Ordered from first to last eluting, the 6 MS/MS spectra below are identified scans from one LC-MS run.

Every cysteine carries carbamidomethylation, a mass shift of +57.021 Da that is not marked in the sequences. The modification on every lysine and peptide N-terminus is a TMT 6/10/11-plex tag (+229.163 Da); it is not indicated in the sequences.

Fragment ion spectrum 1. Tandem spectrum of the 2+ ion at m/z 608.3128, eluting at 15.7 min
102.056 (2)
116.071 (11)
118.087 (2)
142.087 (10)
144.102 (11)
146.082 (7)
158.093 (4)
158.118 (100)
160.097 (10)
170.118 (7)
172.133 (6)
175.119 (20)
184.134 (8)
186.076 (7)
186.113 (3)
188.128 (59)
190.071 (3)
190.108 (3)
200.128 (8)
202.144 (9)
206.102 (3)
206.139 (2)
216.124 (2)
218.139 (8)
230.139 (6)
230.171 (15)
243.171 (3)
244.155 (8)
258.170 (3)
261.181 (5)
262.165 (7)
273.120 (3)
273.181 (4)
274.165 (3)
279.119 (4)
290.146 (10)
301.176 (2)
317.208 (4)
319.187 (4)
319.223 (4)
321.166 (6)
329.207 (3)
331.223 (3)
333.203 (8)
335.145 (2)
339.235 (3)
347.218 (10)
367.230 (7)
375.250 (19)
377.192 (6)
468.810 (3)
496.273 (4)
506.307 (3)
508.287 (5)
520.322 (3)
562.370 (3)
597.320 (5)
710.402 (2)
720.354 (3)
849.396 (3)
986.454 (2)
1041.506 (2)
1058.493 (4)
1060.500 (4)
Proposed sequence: HETLSEDR (0.90)
Modifications: only the fixed ones
Matched intensity: 17%
Interpreted peaks: immonium E = 102.056; y1-NH3 = 158.093; y1 = 175.119; intact tag = 230.171; y2-NH3 = 273.120; y2 = 290.146; a1 = 339.235; b1 = 367.230; b2 = 496.273; b3 = 597.320; b4 = 710.402; y6 = 720.354; y7 = 849.396; b7 = 1041.506

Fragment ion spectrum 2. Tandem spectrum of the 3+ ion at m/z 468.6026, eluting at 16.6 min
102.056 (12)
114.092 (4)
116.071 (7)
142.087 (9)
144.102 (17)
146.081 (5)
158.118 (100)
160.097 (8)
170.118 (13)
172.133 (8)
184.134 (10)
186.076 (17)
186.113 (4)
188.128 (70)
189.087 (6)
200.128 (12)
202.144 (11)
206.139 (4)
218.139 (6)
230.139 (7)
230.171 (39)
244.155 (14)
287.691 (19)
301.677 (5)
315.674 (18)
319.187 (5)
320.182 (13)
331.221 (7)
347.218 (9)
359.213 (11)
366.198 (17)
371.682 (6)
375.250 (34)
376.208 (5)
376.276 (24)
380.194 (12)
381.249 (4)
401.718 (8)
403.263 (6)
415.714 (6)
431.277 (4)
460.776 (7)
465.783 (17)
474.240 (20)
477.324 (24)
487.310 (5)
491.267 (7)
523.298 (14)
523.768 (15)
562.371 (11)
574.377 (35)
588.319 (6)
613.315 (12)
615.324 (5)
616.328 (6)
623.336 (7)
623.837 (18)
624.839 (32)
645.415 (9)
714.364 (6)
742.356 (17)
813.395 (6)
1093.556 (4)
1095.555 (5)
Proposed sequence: EDREAPTK (0.99)
Modifications: only the fixed ones
Matched intensity: 35%
Interpreted peaks: immonium E = 102.056; intact tag = 230.171; y3++ = 287.691; b3++ = 315.674; a1 = 331.221; b1 = 359.213; b4-NH3++ = 371.682; y1 = 376.276; b4++ = 380.194; b5++ = 415.714; y6++ = 465.783; b2 = 474.240; y2 = 477.324; y7++ = 523.298; y3 = 574.377; b3-NH3 = 613.315; y4 = 645.415; b4-NH3 = 742.356; b5-NH3 = 813.395

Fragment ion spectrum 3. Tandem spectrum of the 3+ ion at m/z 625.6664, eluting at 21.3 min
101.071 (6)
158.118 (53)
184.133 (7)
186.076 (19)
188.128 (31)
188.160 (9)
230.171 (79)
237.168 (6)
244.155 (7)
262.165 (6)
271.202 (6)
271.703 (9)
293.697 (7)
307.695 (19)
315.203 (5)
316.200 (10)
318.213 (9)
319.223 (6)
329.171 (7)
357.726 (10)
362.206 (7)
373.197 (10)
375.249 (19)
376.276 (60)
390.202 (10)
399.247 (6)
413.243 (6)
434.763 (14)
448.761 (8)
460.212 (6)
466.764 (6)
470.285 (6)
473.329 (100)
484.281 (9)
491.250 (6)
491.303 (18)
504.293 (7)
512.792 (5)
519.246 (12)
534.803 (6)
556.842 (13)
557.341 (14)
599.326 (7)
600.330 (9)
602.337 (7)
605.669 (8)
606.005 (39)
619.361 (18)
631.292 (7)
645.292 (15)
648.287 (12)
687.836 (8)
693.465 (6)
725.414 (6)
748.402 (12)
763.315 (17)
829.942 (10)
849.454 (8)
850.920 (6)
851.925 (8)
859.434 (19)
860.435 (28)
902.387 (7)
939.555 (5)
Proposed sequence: CEEDRQQNIPK (0.99)
Modifications: only the fixed ones
Matched intensity: 41%
Interpreted peaks: immonium Q = 101.071; intact tag = 230.171; y2++ = 237.168; a1 = 362.206; y1 = 376.276; b1 = 390.202; b5++ = 460.212; y2 = 473.329; a2 = 491.250; b2 = 519.246; y7++ = 556.842; y7++ isotope = 557.341; b8++ = 645.292; b3 = 648.287; b4 = 763.315; b5-NH3 = 902.387; y6-NH3 = 939.555

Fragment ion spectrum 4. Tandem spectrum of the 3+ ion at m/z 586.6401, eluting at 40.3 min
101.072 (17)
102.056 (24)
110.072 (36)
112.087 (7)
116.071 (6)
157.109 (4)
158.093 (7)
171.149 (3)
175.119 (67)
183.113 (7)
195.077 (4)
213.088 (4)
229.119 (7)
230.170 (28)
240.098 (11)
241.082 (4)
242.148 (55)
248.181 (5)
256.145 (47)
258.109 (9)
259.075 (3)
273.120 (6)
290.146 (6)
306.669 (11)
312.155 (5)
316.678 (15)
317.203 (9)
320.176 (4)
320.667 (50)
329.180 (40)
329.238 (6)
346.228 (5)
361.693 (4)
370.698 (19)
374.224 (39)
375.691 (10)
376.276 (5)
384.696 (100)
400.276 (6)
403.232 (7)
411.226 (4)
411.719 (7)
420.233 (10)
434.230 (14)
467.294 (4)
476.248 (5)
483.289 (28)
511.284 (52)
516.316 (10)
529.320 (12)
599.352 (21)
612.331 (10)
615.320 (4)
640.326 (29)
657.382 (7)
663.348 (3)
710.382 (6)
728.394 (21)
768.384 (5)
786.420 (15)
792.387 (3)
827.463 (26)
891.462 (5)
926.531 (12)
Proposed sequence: SGHEQVVEM[Oxidation]LLDR (0.99)
Modifications: oxidation on M9
Matched intensity: 73%
Interpreted peaks: immonium Q = 101.072; immonium E = 102.056; immonium H = 110.072; immonium R-NH3 = 112.087; y1-H2O = 157.109; y1-NH3 = 158.093; y1 = 175.119; int. VE = 229.119; intact tag = 230.170; int. EQ-H2O = 240.098; b3++ = 256.145; int. EQ = 258.109; y2-NH3 = 273.120; y2 = 290.146; b1 = 317.203; b4++ = 320.667; a2 = 346.228; b2 = 374.224; b5-H2O++ = 375.691; b5++ = 384.696; y3 = 403.232; b6++ = 434.230; a3 = 483.289; b3 = 511.284; y4 = 516.316; y5-CH4SO = 599.352; a4 = 612.331; y10-H2O++ = 615.320; b4 = 640.326; y5 = 663.348; y6-CH4SO = 728.394; b5 = 768.384; y6 = 792.387; y7-CH4SO = 827.463; y7 = 891.462; y8-CH4SO = 926.531

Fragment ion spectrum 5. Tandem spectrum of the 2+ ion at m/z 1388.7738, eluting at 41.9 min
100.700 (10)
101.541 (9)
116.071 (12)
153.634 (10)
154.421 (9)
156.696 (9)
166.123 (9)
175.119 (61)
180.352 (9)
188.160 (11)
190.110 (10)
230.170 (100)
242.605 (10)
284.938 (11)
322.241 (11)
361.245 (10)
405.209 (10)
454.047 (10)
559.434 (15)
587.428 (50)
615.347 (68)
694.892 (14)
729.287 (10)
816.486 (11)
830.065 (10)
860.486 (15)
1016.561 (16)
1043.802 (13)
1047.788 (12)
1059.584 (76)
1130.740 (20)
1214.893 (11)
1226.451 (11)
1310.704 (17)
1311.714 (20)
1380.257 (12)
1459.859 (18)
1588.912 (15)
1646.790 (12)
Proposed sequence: KKGEAEEEEPFSLPLTER (0.90)
Modifications: only the fixed ones
Matched intensity: 59%
Interpreted peaks: y1 = 175.119; intact tag = 230.170; y3 = 405.209; a1 = 559.434; b1 = 587.428; y5 = 615.347; y9 = 1059.584; b4 = 1130.740; prec-NH3++ = 1380.257; b7 = 1459.859; b8 = 1588.912; y14 = 1646.790

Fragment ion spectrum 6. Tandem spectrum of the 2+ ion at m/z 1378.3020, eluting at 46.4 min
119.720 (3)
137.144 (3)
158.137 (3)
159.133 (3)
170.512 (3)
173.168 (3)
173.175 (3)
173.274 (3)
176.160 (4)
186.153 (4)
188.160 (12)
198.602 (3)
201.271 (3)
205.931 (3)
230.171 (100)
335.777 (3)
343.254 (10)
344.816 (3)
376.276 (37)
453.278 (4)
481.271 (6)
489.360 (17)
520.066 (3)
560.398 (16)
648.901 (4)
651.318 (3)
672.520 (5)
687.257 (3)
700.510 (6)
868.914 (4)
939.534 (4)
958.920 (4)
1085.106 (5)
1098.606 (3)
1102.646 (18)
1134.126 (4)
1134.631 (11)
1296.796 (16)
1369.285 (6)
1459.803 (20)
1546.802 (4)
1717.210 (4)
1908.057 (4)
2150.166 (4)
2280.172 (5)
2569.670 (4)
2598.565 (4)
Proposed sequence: LKGTEDELDKYSEALK (0.99)
Modifications: only the fixed ones
Matched intensity: 69%
Interpreted peaks: intact tag = 230.171; b1 = 343.254; y1 = 376.276; y2 = 489.360; y3 = 560.398; a2 = 672.520; b2 = 700.510; y6 = 939.534; b13++ = 1098.606; b6 = 1102.646; b14++ = 1134.126; b14++ isotope = 1134.631; y7 = 1296.796; prec-H2O++ = 1369.285; b9 = 1459.803

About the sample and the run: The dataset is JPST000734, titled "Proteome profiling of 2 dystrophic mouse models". Sample source (organism): Mus musculus. Experimental condition: strain: C57BL/6 background; material: tibialis anterior muscle; health: mixed: healthy and Duchenne muscular dystrophy models; time: 16 weeks of age; multiplexed genotypes: wild type, mdx, mdx52 (3 mice each); fraction: IEF fraction 56. The protease used was trypsin. Fragmentation: HCD; instrument: Q Exactive.